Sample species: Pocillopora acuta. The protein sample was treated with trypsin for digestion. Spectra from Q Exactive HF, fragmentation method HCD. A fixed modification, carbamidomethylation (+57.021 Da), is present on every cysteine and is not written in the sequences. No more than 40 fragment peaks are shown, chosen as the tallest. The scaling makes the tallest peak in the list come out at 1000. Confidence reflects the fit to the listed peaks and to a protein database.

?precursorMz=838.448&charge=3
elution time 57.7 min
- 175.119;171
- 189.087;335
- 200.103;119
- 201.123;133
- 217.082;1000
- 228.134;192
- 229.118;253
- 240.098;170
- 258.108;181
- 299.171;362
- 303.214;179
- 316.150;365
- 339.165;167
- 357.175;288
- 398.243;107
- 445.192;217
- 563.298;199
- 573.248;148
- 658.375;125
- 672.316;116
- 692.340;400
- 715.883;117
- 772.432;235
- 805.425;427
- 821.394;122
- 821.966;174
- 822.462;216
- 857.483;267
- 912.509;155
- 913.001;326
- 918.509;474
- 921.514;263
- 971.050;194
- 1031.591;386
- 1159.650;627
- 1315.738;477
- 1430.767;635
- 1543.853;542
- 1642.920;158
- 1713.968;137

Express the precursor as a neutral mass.
That works out to 2512.322 Da: (m/z − 1.00728) × 3.

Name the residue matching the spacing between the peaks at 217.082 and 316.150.
The step is 99.068; valine (V) has residue mass 99.068 and matches it.

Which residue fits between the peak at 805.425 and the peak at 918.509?
Difference 113.084, in line with leucine or isoleucine (L/I) (residue mass 113.084).

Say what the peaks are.
y1 = 175.119, a2 = 189.087, int(QA) = 200.103, int(EV-CO) = 201.123, b2 = 217.082, int(QV) = 228.134, int(EV) = 229.118, int(EQ-H2O) = 240.098, int(EQ) = 258.108, int(VQA) = 299.171, y2 = 303.214, b3 = 316.150, int(VEQ-H2O) = 339.165, int(VEQ) = 357.175, int(VQAV) = 398.243, b4 = 445.192, y4 = 563.298, b5 = 573.248, y11++ = 658.375, b6 = 672.316, y5 = 692.340, y12++ = 715.883, y13++ = 772.432, y6 = 805.425, y14++ = 821.966, y14++ isotope = 822.462, y15++ = 857.483, y16-H2O++ = 912.509, y16-NH3++ = 913.001, y7 = 918.509, y16++ = 921.514, y17++ = 971.050, y8 = 1031.591, y9 = 1159.650, y11 = 1315.738, y12 = 1430.767, y13 = 1543.853, y14 = 1642.920, y15 = 1713.968

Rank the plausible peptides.
SEVEQVQAVIDGVQLLIEMEKR (secure, 99%)

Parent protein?
creatine kinase (pdam_00009166, A0A3M6TTQ9, Pocillopora damicornis), residues 342 to 363; it is shared, with other genes numbering 1.

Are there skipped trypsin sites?
missed=1; after K21.

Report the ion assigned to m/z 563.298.
That peak, m/z 563.298, is y4: the last 4 residues (MEKR), charge 1+.

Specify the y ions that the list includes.
y1, y2, y4, y5, y6, y7, y8, y9, y11, y12, y13, y14, y15, y16 and y17.